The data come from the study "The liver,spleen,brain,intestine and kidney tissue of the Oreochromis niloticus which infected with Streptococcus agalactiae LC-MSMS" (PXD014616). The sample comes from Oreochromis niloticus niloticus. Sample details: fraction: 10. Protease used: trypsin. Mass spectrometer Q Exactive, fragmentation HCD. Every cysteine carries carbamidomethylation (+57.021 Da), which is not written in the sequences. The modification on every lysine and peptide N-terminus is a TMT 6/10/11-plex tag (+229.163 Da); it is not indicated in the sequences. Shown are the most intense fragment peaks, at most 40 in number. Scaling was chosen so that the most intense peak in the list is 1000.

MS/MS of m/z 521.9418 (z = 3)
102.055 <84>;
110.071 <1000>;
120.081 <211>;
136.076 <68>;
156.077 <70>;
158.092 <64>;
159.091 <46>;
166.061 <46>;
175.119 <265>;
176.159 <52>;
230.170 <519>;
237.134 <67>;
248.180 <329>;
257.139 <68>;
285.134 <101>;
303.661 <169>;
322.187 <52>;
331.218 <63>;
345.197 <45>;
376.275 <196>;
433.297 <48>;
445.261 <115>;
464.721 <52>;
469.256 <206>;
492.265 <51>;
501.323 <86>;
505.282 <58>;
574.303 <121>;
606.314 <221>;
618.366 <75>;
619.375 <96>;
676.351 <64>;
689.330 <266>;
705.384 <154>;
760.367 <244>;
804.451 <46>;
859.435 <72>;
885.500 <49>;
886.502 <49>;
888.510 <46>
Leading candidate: TNEN(+0.98)AVVHFFR - firm
Mass error: -0.5 ppm
Backbone bonds with an ion: 10 of 10
From protein: Myelin basic protein (mbpa, A0A669C4Z4)
Neutral mass: 1562.804 Da
Stretches of unproven order: none
Assigned peaks: 110.071 = H immonium; 230.170 = whole tag; 689.330 = b(4); 175.119 = y(1); 760.367 = b(5); 606.314 = y(4); 120.081 = F immonium; 469.256 = y(3); 303.661 = y(4)++; 705.384 = y(5); 574.303 = b(3); 445.261 = b(2); 285.134 = int(HF); 102.055 = E immonium; 859.435 = b(6); 257.139 = int(HF-CO); 237.134 = int(VH); 158.092 = y(1)-NH3; 331.218 = b(1); 322.187 = y(2); 804.451 = y(6)